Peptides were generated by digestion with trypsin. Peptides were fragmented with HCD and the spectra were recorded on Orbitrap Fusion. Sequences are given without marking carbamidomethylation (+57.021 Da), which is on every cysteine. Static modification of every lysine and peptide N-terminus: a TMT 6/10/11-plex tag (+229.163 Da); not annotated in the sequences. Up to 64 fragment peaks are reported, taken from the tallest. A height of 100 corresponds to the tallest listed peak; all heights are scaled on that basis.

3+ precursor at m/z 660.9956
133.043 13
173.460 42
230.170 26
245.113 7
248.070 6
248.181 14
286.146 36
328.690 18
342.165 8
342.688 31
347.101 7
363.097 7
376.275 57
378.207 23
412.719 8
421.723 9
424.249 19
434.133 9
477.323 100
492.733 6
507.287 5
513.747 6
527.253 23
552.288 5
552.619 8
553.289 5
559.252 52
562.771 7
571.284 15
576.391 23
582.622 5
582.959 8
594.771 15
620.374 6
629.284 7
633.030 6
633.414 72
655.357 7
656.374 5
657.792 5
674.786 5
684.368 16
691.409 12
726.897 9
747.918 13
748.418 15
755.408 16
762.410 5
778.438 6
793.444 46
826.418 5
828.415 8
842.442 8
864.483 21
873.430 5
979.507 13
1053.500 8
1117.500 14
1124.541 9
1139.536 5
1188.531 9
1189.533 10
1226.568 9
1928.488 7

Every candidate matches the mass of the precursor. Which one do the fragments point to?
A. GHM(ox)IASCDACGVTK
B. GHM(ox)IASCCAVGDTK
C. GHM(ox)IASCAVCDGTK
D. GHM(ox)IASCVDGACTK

Which one? A, GHM(ox)IASCDACGVTK. Looking at matched b and y ions, we get 23 for A, 14 for B, 14 for C and 14 for D.

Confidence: very high, 99%
Peak assignments: 376.28 = y1, 477.32 = y2, 576.39 = y3, 633.41 = y4, 793.44 = y5, 864.48 = y6, 979.51 = y7, 1139.54 = y8, 1226.57 = y9, 424.25 = b2, 571.28 = b3, 286.15 = b3++, 684.37 = b4, 342.69 = b4++, 755.41 = b5, 378.21 = b5++, 842.44 = b6, 421.72 = b6++, 1117.50 = b8, 559.25 = b8++, 1188.53 = b9, 594.77 = b9++, 674.79 = b10++, 507.29 = b3-CH4SO, 620.37 = b4-CH4SO, 691.41 = b5-CH4SO, 778.44 = b6-CH4SO, 412.72 = b6-H2O++, 492.73 = b7-H2O++, 1053.50 = b8-CH4SO, 1124.54 = b9-CH4SO, 656.37 = a4, 248.07 = int SC, 347.10 = int CDA, 363.10 = int SCD, 434.13 = int ASCD, 133.04 = imm C(cam), 230.17 = tag ion, 1189.53 = b9 13C